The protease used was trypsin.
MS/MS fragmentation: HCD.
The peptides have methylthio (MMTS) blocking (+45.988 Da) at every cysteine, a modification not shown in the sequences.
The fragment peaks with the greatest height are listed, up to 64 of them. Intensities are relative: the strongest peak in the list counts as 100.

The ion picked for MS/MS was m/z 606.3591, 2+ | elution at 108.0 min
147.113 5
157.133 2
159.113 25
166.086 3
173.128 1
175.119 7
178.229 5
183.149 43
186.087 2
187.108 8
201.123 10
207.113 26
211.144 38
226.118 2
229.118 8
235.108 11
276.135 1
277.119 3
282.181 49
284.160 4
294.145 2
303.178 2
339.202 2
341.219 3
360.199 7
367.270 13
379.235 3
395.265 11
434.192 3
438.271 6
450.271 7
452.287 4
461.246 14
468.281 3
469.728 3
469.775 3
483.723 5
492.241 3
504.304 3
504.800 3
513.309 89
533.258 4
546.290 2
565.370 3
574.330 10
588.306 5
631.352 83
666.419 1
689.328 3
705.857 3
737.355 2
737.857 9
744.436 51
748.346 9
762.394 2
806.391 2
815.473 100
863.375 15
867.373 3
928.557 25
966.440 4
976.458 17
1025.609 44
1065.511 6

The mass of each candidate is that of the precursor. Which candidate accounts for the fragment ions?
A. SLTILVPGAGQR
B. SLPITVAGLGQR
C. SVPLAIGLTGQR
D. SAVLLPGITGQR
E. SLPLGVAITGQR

Choice C (SVPLAIGLTGQR).

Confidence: 0.99
Peak labels:
815.473	y8
513.309	y10++
631.352	y6
744.436	y7
282.181	internal PLA
1025.609	y10
183.149	internal PL-CO
211.144	internal PL
928.557	y9
159.113	a2
461.246	y4
395.265	internal PLAI
574.330	y5
187.108	b2
450.271	b5-H2O
175.119	y1
360.199	y3
284.160	b3
452.287	internal PLAIG
504.800	y10-NH3++
565.370	internal PLAIGL
468.281	b5
379.235	b4-H2O
504.304	y10-H2O++
186.087	internal GQ
303.178	y2